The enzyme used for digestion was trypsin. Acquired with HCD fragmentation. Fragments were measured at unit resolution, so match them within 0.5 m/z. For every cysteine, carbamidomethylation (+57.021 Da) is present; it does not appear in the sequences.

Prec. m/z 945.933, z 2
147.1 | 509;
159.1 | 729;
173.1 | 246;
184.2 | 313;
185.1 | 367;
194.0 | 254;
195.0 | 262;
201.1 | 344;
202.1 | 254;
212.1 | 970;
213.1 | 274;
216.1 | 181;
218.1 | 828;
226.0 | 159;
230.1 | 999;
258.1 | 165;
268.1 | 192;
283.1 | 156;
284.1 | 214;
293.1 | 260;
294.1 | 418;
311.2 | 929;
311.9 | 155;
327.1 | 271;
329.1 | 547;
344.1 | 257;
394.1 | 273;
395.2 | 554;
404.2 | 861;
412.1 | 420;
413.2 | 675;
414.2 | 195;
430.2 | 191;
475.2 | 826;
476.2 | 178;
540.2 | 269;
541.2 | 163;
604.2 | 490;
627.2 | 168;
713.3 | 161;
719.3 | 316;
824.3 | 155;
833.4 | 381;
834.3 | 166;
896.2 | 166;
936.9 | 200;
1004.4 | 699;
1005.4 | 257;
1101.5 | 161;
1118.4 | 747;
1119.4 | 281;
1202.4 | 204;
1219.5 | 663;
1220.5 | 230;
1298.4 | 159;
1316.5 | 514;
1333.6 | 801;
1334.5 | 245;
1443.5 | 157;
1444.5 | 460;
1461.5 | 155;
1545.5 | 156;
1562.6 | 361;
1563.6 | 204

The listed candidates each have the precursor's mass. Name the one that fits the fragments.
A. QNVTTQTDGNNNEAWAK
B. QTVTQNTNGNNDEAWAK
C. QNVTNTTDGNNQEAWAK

Option: B; peptide: QTVTQNTNGNNDEAWAK.

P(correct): 0.99
Fragment assignments:
m/z 147.1: y1 +K
m/z 218.1: y2 +A
m/z 404.2: y3 +W
m/z 475.2: y4 +A
m/z 604.2: y5 +E
m/z 719.3: y6 +D
m/z 833.4: y7 +N
m/z 1004.4: y9 +GN
m/z 1118.4: y10 +N
m/z 1219.5: y11 +T
m/z 1333.6: y12 +N
m/z 1461.5: y13 +Q
m/z 1562.6: y14 +T
m/z 230.1: b2 +QT
m/z 329.1: b3 +V
m/z 430.2: b4 +T
m/z 201.1: y2-NH3
m/z 1101.5: y10-NH3
m/z 1202.4: y11-NH3
m/z 1316.5: y12-NH3
m/z 1443.5: y13-H2O
m/z 1545.5: y14-NH3
m/z 212.1: b2-H2O
m/z 311.2: b3-H2O
m/z 412.1: b4-H2O
m/z 413.2: b4-NH3
m/z 540.2: b5-H2O
m/z 936.9: prec-H2O++
m/z 159.1: W immonium
m/z 414.2: b4-NH3 13C
m/z 476.2: y4 13C
m/z 834.3: y7 13C
m/z 1005.4: y9 13C
m/z 1119.4: y10 13C
m/z 1220.5: y11 13C
m/z 1334.5: y12 13C
m/z 1563.6: y14 13C